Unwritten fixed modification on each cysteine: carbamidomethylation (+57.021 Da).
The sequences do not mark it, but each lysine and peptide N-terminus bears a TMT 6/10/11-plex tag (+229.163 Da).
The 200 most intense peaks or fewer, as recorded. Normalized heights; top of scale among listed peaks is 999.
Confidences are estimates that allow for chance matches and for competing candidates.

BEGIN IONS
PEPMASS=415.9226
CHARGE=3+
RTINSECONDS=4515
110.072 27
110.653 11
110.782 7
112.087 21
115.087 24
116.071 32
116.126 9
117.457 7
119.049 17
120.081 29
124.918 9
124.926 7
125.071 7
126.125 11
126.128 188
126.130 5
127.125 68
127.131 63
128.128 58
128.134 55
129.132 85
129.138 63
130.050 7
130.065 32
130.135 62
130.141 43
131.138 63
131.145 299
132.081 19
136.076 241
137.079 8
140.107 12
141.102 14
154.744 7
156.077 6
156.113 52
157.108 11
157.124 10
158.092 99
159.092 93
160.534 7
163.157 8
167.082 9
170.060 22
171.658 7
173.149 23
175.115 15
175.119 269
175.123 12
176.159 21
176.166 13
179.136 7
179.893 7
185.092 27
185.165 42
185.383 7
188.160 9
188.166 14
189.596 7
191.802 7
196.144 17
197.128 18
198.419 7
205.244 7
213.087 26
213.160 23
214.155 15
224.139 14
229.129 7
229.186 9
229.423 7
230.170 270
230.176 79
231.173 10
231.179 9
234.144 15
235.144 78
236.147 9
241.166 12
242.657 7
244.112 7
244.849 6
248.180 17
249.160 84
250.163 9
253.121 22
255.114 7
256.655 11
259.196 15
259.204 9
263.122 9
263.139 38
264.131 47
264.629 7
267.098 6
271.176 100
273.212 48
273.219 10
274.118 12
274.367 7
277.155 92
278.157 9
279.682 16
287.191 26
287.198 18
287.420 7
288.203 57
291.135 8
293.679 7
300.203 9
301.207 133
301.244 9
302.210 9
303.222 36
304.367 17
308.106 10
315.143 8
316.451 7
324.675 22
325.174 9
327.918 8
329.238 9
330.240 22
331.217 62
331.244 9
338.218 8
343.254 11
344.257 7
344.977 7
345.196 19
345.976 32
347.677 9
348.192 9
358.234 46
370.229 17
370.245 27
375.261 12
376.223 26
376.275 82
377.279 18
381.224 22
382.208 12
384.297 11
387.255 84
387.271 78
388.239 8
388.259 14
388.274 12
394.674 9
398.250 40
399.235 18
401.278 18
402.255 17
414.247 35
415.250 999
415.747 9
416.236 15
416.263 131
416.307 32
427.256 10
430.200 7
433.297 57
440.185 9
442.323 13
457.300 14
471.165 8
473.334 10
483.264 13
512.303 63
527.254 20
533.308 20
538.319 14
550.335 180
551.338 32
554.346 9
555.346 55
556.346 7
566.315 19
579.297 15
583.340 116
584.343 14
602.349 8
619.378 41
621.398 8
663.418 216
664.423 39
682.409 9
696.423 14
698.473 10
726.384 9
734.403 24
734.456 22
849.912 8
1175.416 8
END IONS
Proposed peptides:
- ANPALYVLR (confident, 99%)
Chemical formula: C55[13C]4H97N14[15N]O14 | Error: +1.3 ppm | Taxon: Homo sapiens | Observed mass: 1244.746 Da | Stretches of unproven order: N2-P3
Fragment matches:
* 175.119 = y1
* 288.203 = y2
* 387.271 = y3
* 550.335 = y4
* 663.418 = y5
* 734.456 = y6
* 301.207 = b1
* 512.303 = b3
* 583.340 = b4
* 696.423 = b5
* 157.108 = y1-H2O
* 158.092 = y1-NH3
* 271.176 = y2-NH3
* 370.245 = y3-NH3
* 533.308 = y4-NH3
* 566.315 = b4-NH3
* 273.212 = a1
* 387.255 = a2
* 555.346 = a4
* 185.165 = internal-VL-CO
* 213.160 = internal-VL
* 235.144 = internal-YV-CO
* 249.160 = internal-LY-CO
* 263.139 = internal-YV
* 277.155 = internal-LY
* 348.192 = internal-ALY
* 376.223 = internal-LYV
* 112.087 = imm. R-NH3
* 136.076 = imm. Y
* 230.170 = whole tag
* 126.125 = reporter ion
* 126.128 = reporter ion
* 126.130 = reporter ion
* 127.125 = reporter ion
* 127.131 = reporter ion
* 128.128 = reporter ion
* 128.134 = reporter ion
* 129.132 = reporter ion
* 129.138 = reporter ion
* 130.135 = reporter ion
* 130.141 = reporter ion
* 131.138 = reporter ion
* 131.145 = reporter ion
* 137.079 = imm. Y isotope
* 231.173 = whole tag isotope
* 236.147 = internal-YV-CO isotope
* 250.163 = internal-LY-CO isotope
* 278.157 = internal-LY isotope
* 302.210 = b1 isotope
* 388.259 = a2 isotope
* 388.274 = y3 isotope
* 551.338 = y4 isotope
* 556.346 = a4 isotope
* 584.343 = b4 isotope
* 664.423 = y5 isotope

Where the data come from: Sample species: Homo sapiens. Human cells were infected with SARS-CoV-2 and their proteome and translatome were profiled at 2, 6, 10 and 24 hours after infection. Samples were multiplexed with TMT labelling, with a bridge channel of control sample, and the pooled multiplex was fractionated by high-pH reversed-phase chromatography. Recorded for this sample: run type: fraction series; material: cells; fraction: 6. The proteins had been digested by trypsin. Setup: Q Exactive HF, HCD.